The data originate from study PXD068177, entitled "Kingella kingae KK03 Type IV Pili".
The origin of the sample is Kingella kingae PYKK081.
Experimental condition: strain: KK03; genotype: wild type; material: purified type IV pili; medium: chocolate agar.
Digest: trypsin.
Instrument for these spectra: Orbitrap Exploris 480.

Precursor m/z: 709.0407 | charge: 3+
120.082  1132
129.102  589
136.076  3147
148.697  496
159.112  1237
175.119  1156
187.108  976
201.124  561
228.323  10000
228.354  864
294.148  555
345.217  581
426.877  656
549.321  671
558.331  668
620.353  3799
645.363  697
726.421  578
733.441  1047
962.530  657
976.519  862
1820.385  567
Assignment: LPFSISVAGNYDQIAQFVR (0.90)
Mods: none | Precursor mass error: -0.1 ppm | Matched intensity: 52% | Bonds covered: 7 of 18 | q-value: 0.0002 | Neutral mass: 2124.100 Da | Residues the ladder does not order: L1-I5, V7-Y11, D12-Q13, Q16-V18
Ions assigned: 120.082 -> imm(F); 136.076 -> imm(Y); 159.112 -> internal SV-CO; 175.119 -> y1; 187.108 -> internal SV; 201.124 -> internal SI; 549.321 -> y4; 558.331 -> b5; 620.353 -> y5; 645.363 -> b6; 726.421 -> b7-H2O; 733.441 -> y6; 976.519 -> y8